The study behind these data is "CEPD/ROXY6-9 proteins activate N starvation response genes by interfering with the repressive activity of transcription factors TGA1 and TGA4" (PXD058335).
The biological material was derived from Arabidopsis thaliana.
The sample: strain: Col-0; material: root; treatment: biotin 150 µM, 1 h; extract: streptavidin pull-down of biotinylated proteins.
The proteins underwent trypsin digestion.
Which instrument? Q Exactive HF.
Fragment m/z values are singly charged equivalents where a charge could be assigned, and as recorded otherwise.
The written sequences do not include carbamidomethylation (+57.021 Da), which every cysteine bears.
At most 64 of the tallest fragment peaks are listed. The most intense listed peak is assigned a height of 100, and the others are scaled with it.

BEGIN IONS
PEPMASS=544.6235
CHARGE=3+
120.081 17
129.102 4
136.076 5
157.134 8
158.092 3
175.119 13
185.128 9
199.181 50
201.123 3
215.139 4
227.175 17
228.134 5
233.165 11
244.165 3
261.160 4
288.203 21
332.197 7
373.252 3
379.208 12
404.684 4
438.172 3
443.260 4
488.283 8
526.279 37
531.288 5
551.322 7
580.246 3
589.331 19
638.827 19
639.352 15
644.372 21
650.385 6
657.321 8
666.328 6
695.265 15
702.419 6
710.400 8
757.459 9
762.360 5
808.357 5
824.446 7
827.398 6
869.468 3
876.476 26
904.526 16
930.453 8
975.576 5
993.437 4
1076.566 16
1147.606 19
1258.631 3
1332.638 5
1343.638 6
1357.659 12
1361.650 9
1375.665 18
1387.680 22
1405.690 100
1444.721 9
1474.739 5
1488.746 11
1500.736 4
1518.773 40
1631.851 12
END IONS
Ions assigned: none
Best candidate: not identified
Neutral mass: 1630.849 Da